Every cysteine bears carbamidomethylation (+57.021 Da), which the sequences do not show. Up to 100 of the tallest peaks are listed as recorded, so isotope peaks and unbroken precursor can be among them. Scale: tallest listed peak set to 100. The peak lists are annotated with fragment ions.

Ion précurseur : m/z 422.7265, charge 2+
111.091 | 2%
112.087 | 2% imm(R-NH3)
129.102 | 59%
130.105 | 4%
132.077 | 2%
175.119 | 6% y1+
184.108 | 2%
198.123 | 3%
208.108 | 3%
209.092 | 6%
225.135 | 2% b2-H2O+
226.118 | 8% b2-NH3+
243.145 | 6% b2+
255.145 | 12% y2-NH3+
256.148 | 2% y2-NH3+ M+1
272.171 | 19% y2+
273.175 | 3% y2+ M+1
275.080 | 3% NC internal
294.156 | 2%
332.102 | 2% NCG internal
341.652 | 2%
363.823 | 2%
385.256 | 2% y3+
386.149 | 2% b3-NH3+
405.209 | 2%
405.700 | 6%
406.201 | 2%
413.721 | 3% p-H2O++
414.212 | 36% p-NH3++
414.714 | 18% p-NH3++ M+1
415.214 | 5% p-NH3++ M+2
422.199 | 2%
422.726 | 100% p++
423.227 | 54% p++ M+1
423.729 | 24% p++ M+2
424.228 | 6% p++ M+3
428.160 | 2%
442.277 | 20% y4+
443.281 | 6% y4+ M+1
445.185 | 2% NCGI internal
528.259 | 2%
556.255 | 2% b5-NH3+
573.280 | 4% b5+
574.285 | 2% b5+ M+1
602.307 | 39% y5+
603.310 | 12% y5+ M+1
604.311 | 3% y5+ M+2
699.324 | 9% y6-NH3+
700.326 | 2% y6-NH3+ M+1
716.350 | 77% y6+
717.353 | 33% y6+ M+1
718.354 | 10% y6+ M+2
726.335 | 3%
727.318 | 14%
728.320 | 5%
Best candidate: KNCGIPR
Chance of being right: 99%
Modifications: only the fixed ones | Formula: C34H61N13O10S | Precursor mass error: -0.1 ppm | Backbone bonds with an ion: 6 of 6 | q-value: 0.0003 | Neutral mass: 843.438 Da

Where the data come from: Sample details: material: biological traces on historical clothing; extract: SDS-PAGE single band, trypsin digest. Protein cleavage by trypsin. Instrument: Orbitrap Astral.